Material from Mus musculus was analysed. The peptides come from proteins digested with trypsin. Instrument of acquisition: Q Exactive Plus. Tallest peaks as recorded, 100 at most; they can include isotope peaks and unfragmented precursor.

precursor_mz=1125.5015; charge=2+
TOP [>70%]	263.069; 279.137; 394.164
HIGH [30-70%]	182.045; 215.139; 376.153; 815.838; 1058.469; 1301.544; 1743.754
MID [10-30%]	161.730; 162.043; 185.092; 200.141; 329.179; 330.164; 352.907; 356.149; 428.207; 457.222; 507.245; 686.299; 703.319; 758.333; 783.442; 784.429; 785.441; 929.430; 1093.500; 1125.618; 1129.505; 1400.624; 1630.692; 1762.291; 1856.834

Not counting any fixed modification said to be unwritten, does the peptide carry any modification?
Yes, the peptide is modified: oxidation on M20.

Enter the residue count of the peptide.
Length: 21 residues.

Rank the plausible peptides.
AKEDTTGPEEAGDVDDLLDM[Oxidation]I
Reliability: firm, 99%

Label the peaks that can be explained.
| m/z | ion |
|---|---|
| 263.069 | internal-DM[Oxidation] |
| 279.137 | y2 |
| 394.164 | y3 |
| 215.139 | y2-CH4SO |
| 1058.469 | b10 |
| 1301.544 | b13 |
| 376.153 | y3-H2O |
| 1743.754 | b17 |
| 815.838 | b16^2 |
| 1129.505 | b11 |
| 1856.834 | b18 |
| 703.319 | b7 |
| 1630.692 | b16 |
| 1400.624 | b14 |
| 929.430 | b9 |
| 686.299 | b7-NH3 |
| 1093.500 | parent-CH4SO^2 |
| 330.164 | y3-CH4SO |
| 507.245 | y4 |
| 329.179 | b3 |
| 758.333 | b15^2 |
| 200.141 | b2 |

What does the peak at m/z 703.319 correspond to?
The m/z 703.319 peak is b7, meaning the first 7 residues (AKEDTTG), charge 1+.

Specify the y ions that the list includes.
y2, y3 and y4.

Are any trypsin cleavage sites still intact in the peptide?
The peptide has 1, after K2.